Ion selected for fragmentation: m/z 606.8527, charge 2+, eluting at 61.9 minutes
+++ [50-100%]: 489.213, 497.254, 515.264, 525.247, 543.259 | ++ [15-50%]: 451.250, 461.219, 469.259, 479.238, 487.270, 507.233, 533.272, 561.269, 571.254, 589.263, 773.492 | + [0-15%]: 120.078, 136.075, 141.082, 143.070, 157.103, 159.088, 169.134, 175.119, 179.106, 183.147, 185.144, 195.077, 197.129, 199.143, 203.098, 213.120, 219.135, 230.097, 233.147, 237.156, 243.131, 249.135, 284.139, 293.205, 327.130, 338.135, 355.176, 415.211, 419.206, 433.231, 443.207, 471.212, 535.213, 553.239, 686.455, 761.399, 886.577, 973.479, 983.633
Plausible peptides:
1. NDPLSLLTLAR, probability 0.90
Modifications: none; Molecular formula: C53H93N15O17; Explained intensity: 5%; Bond coverage: 5 of 10; Neutral mass: 1211.691 Da; Residues the ladder does not order: N1-D2, L6-A10
Fragment annotation: y1 at 175.119; b3 at 327.130; y6 at 686.455; y7 at 773.492; y8 at 886.577; y9 at 983.633

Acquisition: Digest: trypsin.